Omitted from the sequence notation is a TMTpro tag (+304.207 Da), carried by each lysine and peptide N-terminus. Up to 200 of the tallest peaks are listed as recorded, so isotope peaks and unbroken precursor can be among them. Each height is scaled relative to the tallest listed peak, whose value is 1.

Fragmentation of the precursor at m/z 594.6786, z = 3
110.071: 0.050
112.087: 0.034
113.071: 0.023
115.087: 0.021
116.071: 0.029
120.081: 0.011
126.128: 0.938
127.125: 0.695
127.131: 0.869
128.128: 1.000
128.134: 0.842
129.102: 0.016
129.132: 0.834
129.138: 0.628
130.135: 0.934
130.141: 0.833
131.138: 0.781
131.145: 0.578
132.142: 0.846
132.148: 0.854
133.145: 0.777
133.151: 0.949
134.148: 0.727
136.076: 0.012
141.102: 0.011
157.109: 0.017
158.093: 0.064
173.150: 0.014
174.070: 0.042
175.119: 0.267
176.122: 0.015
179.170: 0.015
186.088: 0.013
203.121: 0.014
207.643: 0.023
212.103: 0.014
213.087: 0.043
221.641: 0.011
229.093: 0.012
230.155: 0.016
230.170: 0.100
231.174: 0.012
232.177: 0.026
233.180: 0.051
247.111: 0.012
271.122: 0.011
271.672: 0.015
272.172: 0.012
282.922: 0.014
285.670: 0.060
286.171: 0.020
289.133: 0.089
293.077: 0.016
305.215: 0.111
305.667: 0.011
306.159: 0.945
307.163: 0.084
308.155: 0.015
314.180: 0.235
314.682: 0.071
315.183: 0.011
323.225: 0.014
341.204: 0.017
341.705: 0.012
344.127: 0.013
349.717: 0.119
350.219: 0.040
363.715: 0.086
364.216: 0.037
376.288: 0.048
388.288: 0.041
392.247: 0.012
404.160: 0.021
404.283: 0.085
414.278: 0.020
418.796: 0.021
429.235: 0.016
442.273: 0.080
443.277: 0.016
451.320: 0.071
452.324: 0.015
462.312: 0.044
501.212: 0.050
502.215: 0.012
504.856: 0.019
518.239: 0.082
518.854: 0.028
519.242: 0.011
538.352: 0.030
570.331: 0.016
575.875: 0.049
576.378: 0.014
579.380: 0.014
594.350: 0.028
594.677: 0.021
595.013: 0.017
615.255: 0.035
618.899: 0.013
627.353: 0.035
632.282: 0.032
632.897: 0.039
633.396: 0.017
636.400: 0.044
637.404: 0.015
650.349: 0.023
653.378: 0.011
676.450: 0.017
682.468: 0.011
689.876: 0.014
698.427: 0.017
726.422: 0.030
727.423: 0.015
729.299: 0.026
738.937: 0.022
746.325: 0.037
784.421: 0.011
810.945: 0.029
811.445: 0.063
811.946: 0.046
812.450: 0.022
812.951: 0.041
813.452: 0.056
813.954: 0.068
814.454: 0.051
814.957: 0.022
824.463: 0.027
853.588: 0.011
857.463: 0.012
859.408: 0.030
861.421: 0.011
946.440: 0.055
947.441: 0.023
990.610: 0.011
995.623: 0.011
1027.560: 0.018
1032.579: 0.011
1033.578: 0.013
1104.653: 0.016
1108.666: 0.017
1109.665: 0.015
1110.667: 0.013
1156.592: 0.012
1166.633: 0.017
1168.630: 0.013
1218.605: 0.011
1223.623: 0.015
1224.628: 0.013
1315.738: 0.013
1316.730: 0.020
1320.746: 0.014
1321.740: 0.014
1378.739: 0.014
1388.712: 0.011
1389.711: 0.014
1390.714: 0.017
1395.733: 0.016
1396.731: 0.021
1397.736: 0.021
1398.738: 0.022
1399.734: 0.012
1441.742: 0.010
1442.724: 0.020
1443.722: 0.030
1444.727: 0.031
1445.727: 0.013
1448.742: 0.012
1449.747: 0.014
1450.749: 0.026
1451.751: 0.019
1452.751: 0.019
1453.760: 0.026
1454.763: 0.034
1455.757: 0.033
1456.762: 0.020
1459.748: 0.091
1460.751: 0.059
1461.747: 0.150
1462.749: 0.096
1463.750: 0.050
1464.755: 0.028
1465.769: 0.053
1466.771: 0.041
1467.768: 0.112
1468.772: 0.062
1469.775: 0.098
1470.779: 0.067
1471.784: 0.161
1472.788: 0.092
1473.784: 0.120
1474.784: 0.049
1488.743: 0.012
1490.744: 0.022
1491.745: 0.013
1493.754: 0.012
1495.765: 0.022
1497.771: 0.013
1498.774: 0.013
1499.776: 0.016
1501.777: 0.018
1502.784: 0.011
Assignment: VKSINNPDMR
Conf.: very high, 99%
Monoisotopic mass: 1781.0115 Da
Precursor error: +1.4 ppm
Matched intensity: 77%
Cleavages seen: 8 of 9
Protein match: ATP-citrate synthase (ACLY, P53396)
Residues: 977-986
Taxon: Homo sapiens
Neutral mass: 1781.014 Da
Order not fixed by the main ion series: P7-D8
Identified fragments: 175.119 = y(1), 306.159 = y(2), 518.239 = y(4), 632.282 = y(5), 746.325 = y(6), 859.408 = y(7), 946.440 = y(8), 1378.739 = y(9), 689.876 = y(9)(2+), 404.283 = b(1), 418.796 = b(2)(2+), 462.312 = b(3)(2+), 518.854 = b(4)(2+), 575.875 = b(5)(2+), 632.897 = b(6)(2+), 738.937 = b(8)(2+), 157.109 = y(1)-H2O, 158.093 = y(1)-NH3, 289.133 = y(2)-NH3, 404.160 = y(3)-NH3, 501.212 = y(4)-NH3, 615.255 = y(5)-NH3, 729.299 = y(6)-NH3, 376.288 = a(1), 594.677 = precursor(3+), 344.127 = int. PDM, 112.087 = R-NH3 immonium, 305.215 = intact tag, 126.128 = reporter, 127.125 = reporter, 127.131 = reporter, 128.128 = reporter, 128.134 = reporter, 129.132 = reporter, 129.138 = reporter, 130.135 = reporter, 130.141 = reporter, 131.138 = reporter, 131.145 = reporter, 132.142 = reporter, 132.148 = reporter, 133.145 = reporter, 133.151 = reporter, 134.148 = reporter, 176.122 = y(1) M+1, 307.163 = y(2) M+1, 502.215 = y(4)-NH3 M+1, 519.242 = y(4) M+1, 576.378 = b(5)(2+) M+1, 595.013 = precursor(3+) M+1, 633.396 = b(6)(2+) M+1, 947.441 = y(8) M+1

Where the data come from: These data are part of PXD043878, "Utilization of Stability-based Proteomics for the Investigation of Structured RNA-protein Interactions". Species: Homo sapiens. The sample: strain: LNCaP; material: nuclear lysate. Protease: trypsin. Acquisition details: instrument Orbitrap Exploris 480, fragmentation HCD.